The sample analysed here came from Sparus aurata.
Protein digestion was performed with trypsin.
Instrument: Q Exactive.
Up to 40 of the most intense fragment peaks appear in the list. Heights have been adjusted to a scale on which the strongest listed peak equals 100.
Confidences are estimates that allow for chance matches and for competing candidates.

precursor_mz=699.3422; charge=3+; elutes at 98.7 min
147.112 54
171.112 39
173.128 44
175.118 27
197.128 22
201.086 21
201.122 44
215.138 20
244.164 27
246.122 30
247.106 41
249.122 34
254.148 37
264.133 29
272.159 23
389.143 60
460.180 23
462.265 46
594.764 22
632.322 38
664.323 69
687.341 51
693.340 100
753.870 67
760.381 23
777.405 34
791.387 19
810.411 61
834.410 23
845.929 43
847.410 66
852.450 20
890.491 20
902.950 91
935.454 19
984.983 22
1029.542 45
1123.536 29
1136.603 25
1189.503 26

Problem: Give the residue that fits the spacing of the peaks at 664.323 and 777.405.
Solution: The observed gap, 113.082, agrees with the residue mass of leucine or isoleucine (L/I), 113.084.

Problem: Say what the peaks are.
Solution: {"precursor-H2O+++": 693.340, "y16++": 902.950, "y6": 664.323, "y13++": 753.870, "y14++": 810.411, "b3-NH3": 389.143, "y4": 462.265, "internal LS": 201.122, "internal LS-CO": 173.128, "y15++": 845.929, "y7": 777.405, "a2": 264.133, "y1": 175.118, "b10-NH3": 1189.503, "b4-NH3": 460.180, "internal LT-H2O": 197.128, "b10-H2O++": 594.764, "internal LT": 215.138, "y8": 890.491}

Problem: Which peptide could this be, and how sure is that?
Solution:
#1 QYNALTERDDILSDVTSR - 90%
Probable second peptide in the scan: GITVSLGHSVANLSQAEDAVK/3 at m/z 699.37, with y1 147.112, b2 171.112, b3 272.159, y6 632.322, y7 760.381, y8 847.410, b9 852.450, b12 1136.603